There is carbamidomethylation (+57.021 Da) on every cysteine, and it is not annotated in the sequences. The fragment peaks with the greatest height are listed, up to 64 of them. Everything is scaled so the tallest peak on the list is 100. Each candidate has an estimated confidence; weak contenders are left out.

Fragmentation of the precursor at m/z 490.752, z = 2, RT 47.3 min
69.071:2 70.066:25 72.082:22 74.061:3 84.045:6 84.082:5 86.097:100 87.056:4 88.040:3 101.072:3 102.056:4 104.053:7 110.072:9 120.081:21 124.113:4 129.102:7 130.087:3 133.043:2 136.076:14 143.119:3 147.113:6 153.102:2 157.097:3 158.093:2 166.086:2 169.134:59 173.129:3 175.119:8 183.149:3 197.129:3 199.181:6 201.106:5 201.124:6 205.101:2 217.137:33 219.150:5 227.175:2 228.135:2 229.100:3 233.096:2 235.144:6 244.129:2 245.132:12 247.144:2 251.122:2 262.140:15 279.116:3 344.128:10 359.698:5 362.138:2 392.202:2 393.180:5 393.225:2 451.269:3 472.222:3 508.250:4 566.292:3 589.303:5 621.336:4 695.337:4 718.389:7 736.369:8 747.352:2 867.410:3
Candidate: LMFVPMDK
Conf.: 99%
Also possible: -
Modifications: none
Theoretical neutral mass: 979.4871 Da
Intensity explained: 73%
Stretches of unproven order: V4-P5
Explained peaks:
- 147.113: y1+
- 262.140: y2+
- 393.180: y3+
- 589.303: y5+
- 736.369: y6+
- 867.410: y7+
- 245.132: b2+
- 392.202: b3+
- 129.102: y1-H2O+
- 130.087: y1-NH3+
- 244.129: y2-H2O+
- 472.222: y4-H2O+
- 217.137: a2+
- 169.134: int(VP-CO)
- 197.129: int(VP)
- 201.106: int(PM-CO)
- 219.150: int(FV-CO)
- 229.100: int(PM)
- 247.144: int(FV)
- 251.122: int(MF-CO)
- 279.116: int(MF)
- 344.128: int(PMD)
- 70.066: imm P
- 72.082: imm V
- 84.082: imm K-NH3
- 86.097: imm L/I
- 88.040: imm D
- 104.053: imm M
- 120.081: imm F

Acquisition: Apparently 1 µg total protein injected on a Q Exactive with a 12 cm column at room temperature; acetic acid may have been used in extraction. Protease used: trypsin. The peptide ions were fragmented by HCD.